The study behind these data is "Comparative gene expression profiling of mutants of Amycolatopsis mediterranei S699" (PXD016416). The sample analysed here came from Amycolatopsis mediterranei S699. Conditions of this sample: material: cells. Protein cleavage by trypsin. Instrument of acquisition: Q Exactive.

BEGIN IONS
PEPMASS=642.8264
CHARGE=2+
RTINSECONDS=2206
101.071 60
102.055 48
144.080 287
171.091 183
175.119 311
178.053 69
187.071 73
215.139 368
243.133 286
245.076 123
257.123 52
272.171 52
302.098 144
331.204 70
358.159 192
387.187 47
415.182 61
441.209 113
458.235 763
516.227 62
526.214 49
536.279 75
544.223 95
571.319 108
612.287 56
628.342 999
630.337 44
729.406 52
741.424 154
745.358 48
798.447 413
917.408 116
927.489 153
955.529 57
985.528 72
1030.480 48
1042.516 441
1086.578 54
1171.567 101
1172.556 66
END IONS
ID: IEDEGIGIPADR - very high
Chemical formula: C54H89N15O21
Matched intensity: 77%
Cleavages seen: 9 of 11
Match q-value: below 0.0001
Taxon: Amycolatopsis mediterranei
Order not shown by the fragments: P9-D11
Fragment matches:
175.119: y1
458.235: y4
571.319: y5
628.342: y6
741.424: y7
798.447: y8
927.489: y9
1042.516: y10
1171.567: y11
243.133: b2
358.159: b3
544.223: b5
441.209: y4-17
526.214: b5-18
215.139: a2
516.227: a5
187.071: internal EG
245.076: internal ED
302.098: internal DEG
415.182: internal DEGI
102.055: imm. E